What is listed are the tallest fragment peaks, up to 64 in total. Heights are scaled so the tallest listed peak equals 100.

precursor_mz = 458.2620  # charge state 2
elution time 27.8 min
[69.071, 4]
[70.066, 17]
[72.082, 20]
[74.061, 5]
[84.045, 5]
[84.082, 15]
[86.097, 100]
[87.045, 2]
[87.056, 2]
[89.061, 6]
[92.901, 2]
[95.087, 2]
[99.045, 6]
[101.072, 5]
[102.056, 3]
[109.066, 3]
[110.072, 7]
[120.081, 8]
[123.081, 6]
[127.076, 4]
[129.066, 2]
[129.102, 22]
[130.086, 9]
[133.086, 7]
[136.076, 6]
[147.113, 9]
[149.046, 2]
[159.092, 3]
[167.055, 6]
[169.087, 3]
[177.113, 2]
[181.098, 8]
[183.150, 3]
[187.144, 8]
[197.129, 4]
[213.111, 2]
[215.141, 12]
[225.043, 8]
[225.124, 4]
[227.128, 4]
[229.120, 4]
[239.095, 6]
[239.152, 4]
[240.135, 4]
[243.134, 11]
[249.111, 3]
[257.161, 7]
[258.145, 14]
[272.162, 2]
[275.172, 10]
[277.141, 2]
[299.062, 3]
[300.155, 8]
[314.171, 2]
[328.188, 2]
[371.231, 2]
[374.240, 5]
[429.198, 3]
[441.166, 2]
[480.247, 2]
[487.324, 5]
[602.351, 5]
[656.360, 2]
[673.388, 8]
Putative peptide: [Formyl]-TIADLVQK (probable)
Molecular formula: C40H70N10O14
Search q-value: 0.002
Taxon: Nitrospira moscoviensis
Precursor neutral mass: 914.509 Da
Order taken from the database: T1-I2
Annotated peaks:
ion	m/z
immonium V	72.082
immonium T	74.061
immonium Q-NH3	84.045
immonium K-NH3	84.082
immonium L/I	86.097
immonium Q	101.072
a1	102.056
y1-H2O	129.102
y1-NH3	130.086
y1	147.113
a2	215.141
b2-H2O	225.124
int(DL)	229.120
b2	243.134
y2-H2O	257.161
y2-NH3	258.145
y2	275.172
int(IAD)	300.155
b3	314.171
int(DLV)	328.188
y3	374.240
b4	429.198
y4	487.324
y5	602.351
y6-NH3	656.360
y6	673.388

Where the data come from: Derived from Nitrospira moscoviensis. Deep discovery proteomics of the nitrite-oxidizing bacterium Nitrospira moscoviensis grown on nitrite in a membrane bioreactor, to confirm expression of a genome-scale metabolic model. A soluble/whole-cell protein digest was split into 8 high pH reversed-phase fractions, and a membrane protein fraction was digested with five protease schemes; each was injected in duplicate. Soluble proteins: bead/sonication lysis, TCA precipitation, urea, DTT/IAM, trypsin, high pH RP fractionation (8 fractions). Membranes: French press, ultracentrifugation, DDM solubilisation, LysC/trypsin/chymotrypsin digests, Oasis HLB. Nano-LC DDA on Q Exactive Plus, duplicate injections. Experimental condition: strain: M-1; genome: NZ_CP011801.1; material: cells; medium: NOB mineral salts medium with nitrite; setting: membrane bioreactor, steady state; extract: membrane protein fraction (DDM solubilised). Digested with trypsin.